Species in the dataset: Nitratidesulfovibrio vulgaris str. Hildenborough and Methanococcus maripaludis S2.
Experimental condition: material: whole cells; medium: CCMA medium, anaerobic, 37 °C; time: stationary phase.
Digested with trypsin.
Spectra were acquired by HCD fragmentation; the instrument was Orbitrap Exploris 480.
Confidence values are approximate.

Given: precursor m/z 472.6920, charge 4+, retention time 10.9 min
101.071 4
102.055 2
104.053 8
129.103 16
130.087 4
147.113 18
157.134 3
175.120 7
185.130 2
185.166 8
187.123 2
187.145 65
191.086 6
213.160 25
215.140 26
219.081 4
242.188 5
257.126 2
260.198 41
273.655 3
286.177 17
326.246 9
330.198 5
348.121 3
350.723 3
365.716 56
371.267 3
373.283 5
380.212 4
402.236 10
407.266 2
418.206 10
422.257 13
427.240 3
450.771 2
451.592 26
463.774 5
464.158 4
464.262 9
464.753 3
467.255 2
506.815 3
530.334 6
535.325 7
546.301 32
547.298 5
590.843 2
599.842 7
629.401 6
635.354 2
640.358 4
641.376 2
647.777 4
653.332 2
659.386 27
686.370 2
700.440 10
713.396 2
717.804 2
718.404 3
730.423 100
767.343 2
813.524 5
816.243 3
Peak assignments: immonium Q at 101.07, immonium E at 102.06, immonium M at 104.05, y1 at 175.12, y11²⁺ at 647.78, y7 at 767.34
Best match: GGMGSGM(+15.99)MQMHDGEGPHR, unlikely, 35% or GGM(+15.99)GSGMMQMHDGEGPHR, unlikely, 20%
Positional isomers that this scan does not fully resolve.
Measured neutral mass: 1886.739 Da
Probably co-isolated: M(+15.99)AEGAQLAVKPSAK (3+, m/z 472.92): y1 at 147.11, b2 at 219.08, b3 at 348.12, y4 at 402.24, y5 at 530.33, y6 at 629.40, y7 at 700.44, y8 at 813.52